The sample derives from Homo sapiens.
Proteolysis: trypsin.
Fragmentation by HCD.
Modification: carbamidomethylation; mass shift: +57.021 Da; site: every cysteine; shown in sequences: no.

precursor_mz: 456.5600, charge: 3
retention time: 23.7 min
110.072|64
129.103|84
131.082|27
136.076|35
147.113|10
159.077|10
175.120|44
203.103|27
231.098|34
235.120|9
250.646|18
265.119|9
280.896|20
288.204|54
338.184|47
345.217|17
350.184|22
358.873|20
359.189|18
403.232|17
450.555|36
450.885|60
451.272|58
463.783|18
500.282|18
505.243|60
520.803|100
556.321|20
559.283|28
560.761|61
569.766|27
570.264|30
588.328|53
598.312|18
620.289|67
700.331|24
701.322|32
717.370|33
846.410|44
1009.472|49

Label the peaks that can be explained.
175.120 y1; 338.184 y2; 451.272 y3; 588.328 y4; 717.370 y5; 846.410 y6; 1009.472 y7; 505.243 y7^2+; 569.766 y8^2+; 620.289 y9^2+; 350.184 y5-H2O^2+; 560.761 y8-H2O^2+; 450.555 parent-H2O^3+; 450.885 parent-NH3^3+; 203.103 int(TQ[+0.9840]-CO); 231.098 int(TQ[+0.9840]); 110.072 immonium H; 136.076 immonium Y; 570.264 y8^2+ 13C

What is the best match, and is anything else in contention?
KTQ[+0.9840]YEEHIYR
Probability correct: 99%
Alternatives: none close

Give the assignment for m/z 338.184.
You are looking at y2 at m/z 338.184, which corresponds to the last 2 residues (YR), charge 1+.